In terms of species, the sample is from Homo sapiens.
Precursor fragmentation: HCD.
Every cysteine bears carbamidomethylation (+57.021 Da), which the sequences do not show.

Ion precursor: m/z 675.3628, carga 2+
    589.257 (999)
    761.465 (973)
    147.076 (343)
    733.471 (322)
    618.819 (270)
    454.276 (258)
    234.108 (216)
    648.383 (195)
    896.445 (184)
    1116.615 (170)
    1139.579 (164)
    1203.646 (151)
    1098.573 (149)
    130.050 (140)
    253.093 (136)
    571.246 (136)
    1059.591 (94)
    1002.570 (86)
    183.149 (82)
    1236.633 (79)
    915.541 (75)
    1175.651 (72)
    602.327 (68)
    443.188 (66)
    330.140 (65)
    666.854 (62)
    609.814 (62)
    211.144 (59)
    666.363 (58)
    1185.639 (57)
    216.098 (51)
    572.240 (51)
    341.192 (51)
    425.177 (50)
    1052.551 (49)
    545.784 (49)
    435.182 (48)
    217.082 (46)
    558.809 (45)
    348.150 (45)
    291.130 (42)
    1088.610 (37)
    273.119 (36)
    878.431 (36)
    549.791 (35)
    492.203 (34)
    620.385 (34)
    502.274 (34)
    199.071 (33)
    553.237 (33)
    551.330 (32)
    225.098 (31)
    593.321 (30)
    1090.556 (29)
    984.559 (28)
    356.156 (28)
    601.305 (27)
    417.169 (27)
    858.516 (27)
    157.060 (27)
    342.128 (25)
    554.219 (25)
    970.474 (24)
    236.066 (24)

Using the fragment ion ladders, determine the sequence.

The precursor m/z of 675.3628 at charge 2+ translates to a neutral mass of 1348.711 Da.

y-ion ladder, read starting at the C-terminus, from H2O plus a proton (19.018):
y1 147.076: +128.058 = Q
y2 234.108: +87.032 = S
y3 291.130: +57.022 = G
y4 348.150: +57.020 = G
y5 435.182: +87.032 = S
y6 492.203: +57.021 = G
y7 589.257: +97.054 = P
y 896.445: +307.188 = an unassigned stretch
y 1052.551: +156.106 = R
y 1139.579: +87.028 = S
y 1236.633: +97.054 = P
Remainder from the last y ion to MH+: 113.09 = L/I

b series, N-terminal end first, starting from the mass of a proton (1.007):
b2 211.144: +210.137 = a gap that could be L/I + P
b4 454.276: +243.132 = a gap that could be D + K, or R + S
b5 551.330: +97.054 = P
b6 648.383: +97.053 = P
b7 761.465: +113.082 = L/I
b8 858.516: +97.051 = P
b9 915.541: +57.025 = G
b10 1002.570: +87.029 = S
b11 1059.591: +57.021 = G
b12 1116.615: +57.024 = G
b13 1203.646: +87.031 = S
Spacing between the final b ion and MH+ minus water: 128.06 = Q

The peptide that matches is LPSRPPLPGSGGSQ, with a calculated mass of 1348.710 Da. The mass differences alone cannot distinguish L from I.

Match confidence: almost certain, 99%
Annotated peaks:
- 147.076: y1
- 234.108: y2
- 291.130: y3
- 348.150: y4
- 435.182: y5
- 492.203: y6
- 589.257: y7
- 896.445: y10
- 1052.551: y11
- 1139.579: y12
- 1236.633: y13
- 618.819: y13++
- 211.144: b2
- 454.276: b4
- 551.330: b5
- 648.383: b6
- 761.465: b7
- 858.516: b8
- 915.541: b9
- 1002.570: b10
- 1059.591: b11
- 1116.615: b12
- 558.809: b12++
- 1203.646: b13
- 602.327: b13++
- 130.050: y1-NH3
- 216.098: y2-H2O
- 217.082: y2-NH3
- 273.119: y3-H2O
- 330.140: y4-H2O
- 417.169: y5-H2O
- 571.246: y7-H2O
- 878.431: y10-H2O
- 609.814: y13-H2O++
- 984.559: b10-H2O
- 1185.639: b13-H2O
- 593.321: b13-H2O++
- 183.149: a2
- 620.385: a6
- 733.471: a7
- 1175.651: a13
- 666.854: p-NH3++
- 341.192: int(PSR)
- 356.156: int(PGSGG)
- 443.188: int(PGSGGS)